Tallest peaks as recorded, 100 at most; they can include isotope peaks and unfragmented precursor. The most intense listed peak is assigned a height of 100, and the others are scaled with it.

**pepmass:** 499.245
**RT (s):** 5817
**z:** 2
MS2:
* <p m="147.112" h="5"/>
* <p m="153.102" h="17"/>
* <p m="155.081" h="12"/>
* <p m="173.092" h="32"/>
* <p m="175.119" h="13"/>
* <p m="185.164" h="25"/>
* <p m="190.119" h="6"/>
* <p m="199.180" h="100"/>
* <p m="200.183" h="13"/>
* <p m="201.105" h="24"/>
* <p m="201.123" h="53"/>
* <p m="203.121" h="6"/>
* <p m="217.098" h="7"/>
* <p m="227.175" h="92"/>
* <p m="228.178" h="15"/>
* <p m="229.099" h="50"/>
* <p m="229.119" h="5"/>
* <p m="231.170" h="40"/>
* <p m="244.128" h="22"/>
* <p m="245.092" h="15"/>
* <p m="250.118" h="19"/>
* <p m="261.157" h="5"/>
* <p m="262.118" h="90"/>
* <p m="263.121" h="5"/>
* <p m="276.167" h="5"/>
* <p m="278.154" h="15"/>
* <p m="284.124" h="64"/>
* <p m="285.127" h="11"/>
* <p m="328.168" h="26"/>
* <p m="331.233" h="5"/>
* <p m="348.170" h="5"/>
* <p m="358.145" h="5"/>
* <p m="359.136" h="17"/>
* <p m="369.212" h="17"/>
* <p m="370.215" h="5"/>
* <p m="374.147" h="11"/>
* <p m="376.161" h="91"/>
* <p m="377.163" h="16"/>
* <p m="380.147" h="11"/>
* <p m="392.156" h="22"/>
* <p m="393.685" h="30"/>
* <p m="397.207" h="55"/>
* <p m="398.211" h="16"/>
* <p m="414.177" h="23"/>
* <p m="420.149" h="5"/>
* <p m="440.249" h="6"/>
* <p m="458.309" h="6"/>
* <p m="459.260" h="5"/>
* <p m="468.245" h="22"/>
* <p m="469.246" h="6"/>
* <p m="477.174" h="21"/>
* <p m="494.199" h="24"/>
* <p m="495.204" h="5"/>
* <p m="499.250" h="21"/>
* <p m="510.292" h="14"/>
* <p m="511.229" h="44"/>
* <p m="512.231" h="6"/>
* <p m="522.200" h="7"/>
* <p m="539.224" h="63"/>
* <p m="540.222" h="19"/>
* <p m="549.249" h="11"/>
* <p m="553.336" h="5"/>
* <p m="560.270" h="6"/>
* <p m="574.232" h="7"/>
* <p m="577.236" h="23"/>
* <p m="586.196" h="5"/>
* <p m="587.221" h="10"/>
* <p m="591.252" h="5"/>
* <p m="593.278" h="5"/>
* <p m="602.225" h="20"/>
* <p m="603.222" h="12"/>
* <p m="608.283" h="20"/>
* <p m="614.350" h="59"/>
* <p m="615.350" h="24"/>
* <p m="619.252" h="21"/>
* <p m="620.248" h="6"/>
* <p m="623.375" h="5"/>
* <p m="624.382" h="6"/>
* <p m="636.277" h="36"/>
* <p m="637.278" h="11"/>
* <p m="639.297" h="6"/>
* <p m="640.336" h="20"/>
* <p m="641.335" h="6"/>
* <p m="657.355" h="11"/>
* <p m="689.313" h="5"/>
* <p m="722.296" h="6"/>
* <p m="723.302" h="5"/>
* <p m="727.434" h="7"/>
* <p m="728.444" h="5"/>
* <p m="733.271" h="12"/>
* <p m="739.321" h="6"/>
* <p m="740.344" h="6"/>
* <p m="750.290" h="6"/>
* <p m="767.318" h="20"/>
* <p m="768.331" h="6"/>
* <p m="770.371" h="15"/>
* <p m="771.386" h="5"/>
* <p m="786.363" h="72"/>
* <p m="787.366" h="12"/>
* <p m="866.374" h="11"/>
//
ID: FNNYPMVL, probability 0.98
Calculated mass: 996.4739 Da
Bonds covered: 5 of 7
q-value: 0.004
Precursor neutral mass: 996.475 Da
Termini: one end was not made by the enzyme
Order not shown by the fragments: F1-N2, V7-L8
Ions assigned: 231.170 [y2], 245.092 [b2-NH3], 262.118 [b2], 263.121 [b2 isotope], 328.168 [internal-PMV], 359.136 [b3-NH3], 376.161 [b3], 377.163 [b3 isotope], 392.156 [internal-NNY], 459.260 [y4], 511.229 [a4], 512.231 [a4 isotope], 522.200 [b4-NH3], 539.224 [b4], 540.222 [b4 isotope], 608.283 [a5], 619.252 [b5-NH3], 636.277 [b5], 637.278 [b5 isotope], 739.321 [a6], 750.290 [b6-NH3], 767.318 [b6]

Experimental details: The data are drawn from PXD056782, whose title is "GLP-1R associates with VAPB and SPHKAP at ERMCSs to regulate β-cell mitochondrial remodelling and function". The sample derives from Rattus norvegicus. The protease used was trypsin. Instrument: Q Exactive; fragmentation: HCD.